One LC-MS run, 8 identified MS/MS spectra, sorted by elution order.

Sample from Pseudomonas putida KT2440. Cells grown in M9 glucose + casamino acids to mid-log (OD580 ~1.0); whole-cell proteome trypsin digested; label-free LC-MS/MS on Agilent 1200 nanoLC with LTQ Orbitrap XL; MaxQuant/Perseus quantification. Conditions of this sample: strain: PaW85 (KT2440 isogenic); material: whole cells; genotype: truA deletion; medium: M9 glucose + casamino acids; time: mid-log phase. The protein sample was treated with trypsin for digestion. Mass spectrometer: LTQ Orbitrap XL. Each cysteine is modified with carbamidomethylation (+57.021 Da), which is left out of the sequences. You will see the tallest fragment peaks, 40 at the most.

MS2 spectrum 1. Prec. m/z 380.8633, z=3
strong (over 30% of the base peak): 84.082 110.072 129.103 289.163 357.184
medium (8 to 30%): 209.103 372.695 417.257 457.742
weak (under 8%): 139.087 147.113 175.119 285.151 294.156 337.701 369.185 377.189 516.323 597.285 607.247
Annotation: 175.119 is y1 +R | 289.163 is y3 +GG | 417.257 is y4 +K | 516.323 is y5 +V | 337.701 is y7^2 +SA | 357.184 is y10^3 +HEE | 209.103 is b2 +AH | 457.742 is y9-H2O^2 | 607.247 is b6-H2O | 84.082 is imm. K-NH3 | 110.072 is imm. H
What it could be:
* AHEESAVKGGR (0.99)
PTMs: none

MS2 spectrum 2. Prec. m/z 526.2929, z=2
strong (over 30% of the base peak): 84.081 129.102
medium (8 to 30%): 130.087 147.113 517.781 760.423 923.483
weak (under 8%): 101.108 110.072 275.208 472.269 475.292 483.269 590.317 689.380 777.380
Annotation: 147.113 is y1 +K | 275.208 is y2 +K | 475.292 is y4 +AE | 590.317 is y5 +D | 689.380 is y6 +V | 760.423 is y7 +A | 923.483 is y8 +Y | 777.380 is b7 | 129.102 is y1-H2O | 130.087 is y1-NH3 | 101.108 is a1 | 517.781 is p-NH3^2 | 84.081 is imm. K-NH3
What it could be:
* KYAVDAEKK (0.99)
PTMs: none

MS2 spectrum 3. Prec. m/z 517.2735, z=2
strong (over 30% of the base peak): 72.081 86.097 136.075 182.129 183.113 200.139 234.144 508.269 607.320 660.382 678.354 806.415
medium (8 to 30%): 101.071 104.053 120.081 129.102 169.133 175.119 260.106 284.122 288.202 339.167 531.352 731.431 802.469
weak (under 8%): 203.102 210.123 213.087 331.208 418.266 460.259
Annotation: 175.119 is y1 +R | 331.208 is y3 +GV | 607.320 is y5 +FE | 678.354 is y6 +A | 806.415 is y8 +GA | 210.123 is b2-H2O | 339.167 is b4-NH3 | 101.071 is a1 | 200.139 is a2 | 508.269 is p-H2O^2 | 72.081 is imm. V | 120.081 is imm. F
What it could be:
* QVGAAFEGVR (0.99)
PTMs: none

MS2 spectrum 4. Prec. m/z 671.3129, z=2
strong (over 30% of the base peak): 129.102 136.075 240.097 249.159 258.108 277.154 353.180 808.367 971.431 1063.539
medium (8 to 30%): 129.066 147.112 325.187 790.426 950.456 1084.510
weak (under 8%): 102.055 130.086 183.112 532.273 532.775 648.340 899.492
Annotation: 147.112 is y1 +K | 648.340 is y5 | 808.367 is y6 +C | 971.431 is y7 +Y | 1084.510 is y8 +L | 258.108 is b2 +EQ | 129.102 is y1-H2O | 130.086 is y1-NH3 | 240.097 is b2-H2O | 353.180 is b3-H2O | 102.055 is a1 | 249.159 is LY-CO internal | 277.154 is LY internal | 136.075 is imm. Y
What it could be:
* EQLYCECLVK (0.99)
PTMs: only the fixed ones

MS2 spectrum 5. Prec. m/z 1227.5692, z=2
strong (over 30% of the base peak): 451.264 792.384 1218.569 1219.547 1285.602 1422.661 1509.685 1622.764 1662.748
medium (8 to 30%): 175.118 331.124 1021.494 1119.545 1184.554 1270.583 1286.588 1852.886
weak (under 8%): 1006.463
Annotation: 175.118 is y1 +R | 451.264 is y3 +YI | 792.384 is y6 +PED | 1021.494 is y8 +TQ | 1184.554 is y9 +Y | 1285.602 is y10 +T | 1422.661 is y11 +H | 1509.685 is y12 +S | 1622.764 is y13 +L | 1852.886 is y15 +TE | 1119.545 is y19^2 | 331.124 is b3 +SEN | 1270.583 is b12 | 1662.748 is b15 +YTQ | 1218.569 is p-H2O^2
What it could be:
* SENLSATELSHTYTQPEDYIR (0.99)
PTMs: none

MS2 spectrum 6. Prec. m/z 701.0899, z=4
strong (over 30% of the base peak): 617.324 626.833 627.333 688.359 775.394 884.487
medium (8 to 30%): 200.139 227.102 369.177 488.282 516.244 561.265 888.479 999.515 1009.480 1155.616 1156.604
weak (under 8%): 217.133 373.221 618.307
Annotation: 488.282 is y4 | 617.324 is y5 +E | 688.359 is y6 +A | 775.394 is y7 +S | 888.479 is y8 +I | 1009.480 is b10 | 999.515 is y9-H2O | 200.139 is a2 | 227.102 is PE internal
What it could be:
* NIAMHVAASNPEFLDSSEISAEAIER (0.85)
* anything else (0.15)
PTMs: none

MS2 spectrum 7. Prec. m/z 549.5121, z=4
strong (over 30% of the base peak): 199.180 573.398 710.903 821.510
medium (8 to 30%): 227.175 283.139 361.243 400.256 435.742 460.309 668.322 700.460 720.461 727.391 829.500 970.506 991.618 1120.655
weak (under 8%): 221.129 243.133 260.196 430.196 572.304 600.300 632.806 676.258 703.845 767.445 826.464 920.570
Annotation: 400.256 is y4 | 970.506 is y9 | 632.806 is y11^2 +MY | 668.322 is y12^2 +A | 703.845 is y13^2 +A | 676.258 is b6
What it could be:
* CDESIALAAMYTANHFPGVK (0.90)
PTMs: only the fixed ones
Another precursor seems to contribute: LIDGKEAVTFLVTIK (3+, m/z 549.66): 227.175 is b2 | 260.196 is y2 | 361.243 is y3 | 460.309 is y4 | 573.398 is y5 | 720.461 is y6 | 727.391 is b7 | 821.510 is y7 | 826.464 is b8 | 991.618 is y9 | 1120.655 is y10

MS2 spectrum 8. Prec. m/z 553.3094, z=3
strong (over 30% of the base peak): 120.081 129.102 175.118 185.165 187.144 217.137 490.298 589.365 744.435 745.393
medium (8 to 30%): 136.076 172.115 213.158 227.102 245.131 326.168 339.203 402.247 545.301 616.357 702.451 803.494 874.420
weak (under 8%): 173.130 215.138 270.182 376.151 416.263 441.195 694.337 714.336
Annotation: 175.118 is y1 +R | 490.298 is y4 +TTL | 589.365 is y5 +V | 702.451 is y6 +I | 803.494 is y7 +T | 402.247 is y7^2 | 245.131 is b2 +ML | 217.137 is a2 | 185.165 is IV-CO internal | 187.144 is LT-CO internal | 213.158 is IV internal | 215.138 is LT internal | 227.102 is PE internal | 326.168 is PEV internal | 441.195 is PEVD internal
What it could be:
* MLPEVDGLTIVTTLR (0.90)
PTMs: none